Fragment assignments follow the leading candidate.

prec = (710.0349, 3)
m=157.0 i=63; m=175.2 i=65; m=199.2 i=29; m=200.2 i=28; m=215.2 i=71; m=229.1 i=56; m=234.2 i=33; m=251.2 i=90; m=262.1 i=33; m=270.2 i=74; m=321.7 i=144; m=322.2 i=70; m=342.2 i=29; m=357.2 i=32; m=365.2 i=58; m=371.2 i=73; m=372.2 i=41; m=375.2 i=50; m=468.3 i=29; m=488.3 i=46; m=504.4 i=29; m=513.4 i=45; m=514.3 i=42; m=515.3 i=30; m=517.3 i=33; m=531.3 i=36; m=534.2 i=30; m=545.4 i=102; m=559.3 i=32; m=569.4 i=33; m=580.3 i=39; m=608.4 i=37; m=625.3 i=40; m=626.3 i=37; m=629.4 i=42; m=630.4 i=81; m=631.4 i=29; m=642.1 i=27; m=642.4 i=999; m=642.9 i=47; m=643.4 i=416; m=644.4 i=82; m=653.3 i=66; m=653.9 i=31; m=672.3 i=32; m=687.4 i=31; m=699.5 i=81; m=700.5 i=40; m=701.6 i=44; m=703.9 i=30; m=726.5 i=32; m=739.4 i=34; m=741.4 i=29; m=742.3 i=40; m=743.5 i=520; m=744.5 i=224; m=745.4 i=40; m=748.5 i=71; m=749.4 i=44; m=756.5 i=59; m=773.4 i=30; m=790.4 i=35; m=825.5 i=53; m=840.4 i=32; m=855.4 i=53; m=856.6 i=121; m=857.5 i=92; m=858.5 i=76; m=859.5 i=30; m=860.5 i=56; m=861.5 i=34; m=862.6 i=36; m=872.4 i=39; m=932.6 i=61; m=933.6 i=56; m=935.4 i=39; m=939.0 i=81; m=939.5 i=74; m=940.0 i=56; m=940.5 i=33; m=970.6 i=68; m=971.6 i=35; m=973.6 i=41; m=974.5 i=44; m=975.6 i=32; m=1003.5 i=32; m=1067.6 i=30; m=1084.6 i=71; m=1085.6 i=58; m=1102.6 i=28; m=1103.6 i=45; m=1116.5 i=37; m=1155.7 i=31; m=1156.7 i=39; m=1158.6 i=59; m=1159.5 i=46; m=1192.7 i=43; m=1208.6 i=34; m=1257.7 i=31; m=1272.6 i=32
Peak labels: y1+ at 175.2, b3+ at 270.2, y6++ at 321.7, y3-H2O+ at 357.2, b4+ at 371.2, y3+ at 375.2, y4+ at 488.3, b5+ at 531.3, y5+ at 545.4, y6-NH3+ at 625.3, b6+ at 630.4, b6+ iso1 at 631.4, y6+ at 642.4, b7+ at 687.4, y7+ at 743.5, b9-NH3+ at 855.4, y8+ at 856.6, b9+ at 872.4, y9+ at 970.6, y9+ iso1 at 971.6, b10+ at 973.6, y10+ at 1084.6, y10+ iso1 at 1085.6, y11+ at 1155.7, b12+ at 1158.6, b12+ iso1 at 1159.5, b13+ at 1272.6
Sequence: GVITC(cam)VGGQTANNLTPGLAER
Probability correct: 0.99
Modified residues: carbamidomethylation on C5
Chemical formula: C88H150N28O31S
Calculated mass: 2127.0743 Da
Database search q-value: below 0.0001
Observed mass: 2127.083 Da

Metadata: The biological material was derived from Nitrosopumilus maritimus SCM1. The sample: strain: SCM1; material: whole cells; medium: trace metal clean medium with 1 mM ammonia. The peptides result from digestion with trypsin. The mass spectrometer used for acquisition was Orbitrap Fusion. MS2 resolution: low (0.5 m/z tolerance).